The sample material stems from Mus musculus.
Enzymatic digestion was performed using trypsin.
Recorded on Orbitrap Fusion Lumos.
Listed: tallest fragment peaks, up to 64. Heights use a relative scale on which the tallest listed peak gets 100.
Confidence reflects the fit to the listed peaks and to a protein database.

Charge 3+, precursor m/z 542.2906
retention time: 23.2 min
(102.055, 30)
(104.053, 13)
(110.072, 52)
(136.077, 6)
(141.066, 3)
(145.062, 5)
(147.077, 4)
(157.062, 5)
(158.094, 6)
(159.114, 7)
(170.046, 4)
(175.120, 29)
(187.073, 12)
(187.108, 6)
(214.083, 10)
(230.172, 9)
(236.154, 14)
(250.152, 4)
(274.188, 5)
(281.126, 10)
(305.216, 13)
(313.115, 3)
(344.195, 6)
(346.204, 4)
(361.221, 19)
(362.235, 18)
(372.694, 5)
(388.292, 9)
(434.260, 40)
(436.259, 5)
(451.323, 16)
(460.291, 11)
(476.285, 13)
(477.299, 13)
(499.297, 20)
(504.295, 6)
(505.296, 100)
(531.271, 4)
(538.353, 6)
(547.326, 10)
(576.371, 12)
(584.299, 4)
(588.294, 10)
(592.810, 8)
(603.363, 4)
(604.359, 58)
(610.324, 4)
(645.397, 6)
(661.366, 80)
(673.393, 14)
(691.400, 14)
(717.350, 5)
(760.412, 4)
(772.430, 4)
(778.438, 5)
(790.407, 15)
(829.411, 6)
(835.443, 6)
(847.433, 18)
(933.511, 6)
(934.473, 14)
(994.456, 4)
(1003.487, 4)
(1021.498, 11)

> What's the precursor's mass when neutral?
1623.850 Da; that is (m/z − 1.00728) times 3.

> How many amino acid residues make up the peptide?
Peptide length = 14 residues.

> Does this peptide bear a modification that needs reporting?
Yes. The peptide carries the following: a TMTpro tag on the N-terminus.

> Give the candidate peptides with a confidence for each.
[TMTpro]-EAVSSGEGGSVSVR
Confidence in the match: 99%
Could also be: none close

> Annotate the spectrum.
  505.296 b(2)
  661.366 y(7)
  604.359 b(3)
  434.260 b(1)
  102.055 imm. E
  175.120 y(1)
  361.221 y(3)
  847.433 y(9)
  790.407 y(8)
  934.473 y(10)
  673.393 b(4)-H2O
  691.400 b(4)
  305.216 intact tag
  477.299 a(2)
  576.371 a(3)
  187.073 GE internal
  460.291 y(4)
  1021.498 b(8)
  547.326 y(5)
  159.114 VS-CO internal
  829.411 y(9)-H2O
  158.094 y(1)-NH3
  835.443 b(6)
  187.108 VS internal
  344.195 y(3)-NH3
  145.062 SG internal
  778.438 b(5)
  274.188 y(2)
  1003.487 y(11)-H2O
  760.412 b(5)-H2O

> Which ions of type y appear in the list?
y1, y2, y3, y4, y5, y7, y8, y9 and y10.